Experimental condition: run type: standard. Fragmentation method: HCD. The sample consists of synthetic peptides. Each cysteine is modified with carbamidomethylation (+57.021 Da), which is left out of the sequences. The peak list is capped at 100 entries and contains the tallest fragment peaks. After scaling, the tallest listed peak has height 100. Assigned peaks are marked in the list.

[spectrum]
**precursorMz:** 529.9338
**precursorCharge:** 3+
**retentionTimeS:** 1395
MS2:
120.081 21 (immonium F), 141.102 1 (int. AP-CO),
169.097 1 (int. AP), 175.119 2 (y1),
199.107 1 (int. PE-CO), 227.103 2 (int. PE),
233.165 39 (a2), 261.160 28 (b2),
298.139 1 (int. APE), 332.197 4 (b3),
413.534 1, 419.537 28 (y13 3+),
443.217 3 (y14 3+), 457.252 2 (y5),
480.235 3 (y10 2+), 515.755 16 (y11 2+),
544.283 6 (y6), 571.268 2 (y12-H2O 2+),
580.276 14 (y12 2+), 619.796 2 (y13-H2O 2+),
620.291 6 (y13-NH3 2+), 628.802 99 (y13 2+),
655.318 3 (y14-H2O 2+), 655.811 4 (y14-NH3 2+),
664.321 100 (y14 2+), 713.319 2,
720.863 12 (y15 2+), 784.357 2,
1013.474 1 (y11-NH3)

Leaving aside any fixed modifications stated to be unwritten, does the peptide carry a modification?
No modifications to list.

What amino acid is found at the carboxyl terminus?
R, that is, arginine.

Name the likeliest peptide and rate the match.
FLAPEASGRDSPGGAR
Assignment confidence: 0.99